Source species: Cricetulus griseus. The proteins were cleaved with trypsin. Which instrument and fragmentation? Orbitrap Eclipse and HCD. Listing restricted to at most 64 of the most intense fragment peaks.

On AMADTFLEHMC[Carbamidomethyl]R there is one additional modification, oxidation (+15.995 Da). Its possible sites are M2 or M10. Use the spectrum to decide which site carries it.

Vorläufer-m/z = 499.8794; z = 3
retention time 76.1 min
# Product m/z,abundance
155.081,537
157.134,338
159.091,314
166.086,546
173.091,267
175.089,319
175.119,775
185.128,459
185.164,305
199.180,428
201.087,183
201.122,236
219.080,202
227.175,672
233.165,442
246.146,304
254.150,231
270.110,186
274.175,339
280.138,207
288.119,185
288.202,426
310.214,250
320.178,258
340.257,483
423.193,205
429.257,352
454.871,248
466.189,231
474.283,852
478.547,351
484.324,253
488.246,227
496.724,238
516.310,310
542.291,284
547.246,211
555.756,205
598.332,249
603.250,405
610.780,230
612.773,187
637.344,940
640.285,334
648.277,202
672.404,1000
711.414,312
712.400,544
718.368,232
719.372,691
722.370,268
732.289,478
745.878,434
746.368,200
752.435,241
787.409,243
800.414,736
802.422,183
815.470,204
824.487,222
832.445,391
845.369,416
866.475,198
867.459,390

The residue carrying it is M2: AM[Oxidation]ADTFLEHMC[Carbamidomethyl]R. On the basis of y_4 at 603.250, y_5 at 732.289 and y_6 at 845.369, the site that fits is M2, not M10.

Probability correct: 0.99
Peaks accounted for: 155.08 b_2-CH4SO, 175.12 y_1, 219.08 b_2, 423.19 y_6^2+, 466.19 y_3, 478.55 parent-CH4SO^3+, 496.72 y_7^2+, 547.25 y_8^2+, 603.25 y_4, 640.29 y_10^2+, 732.29 y_5, 845.37 y_6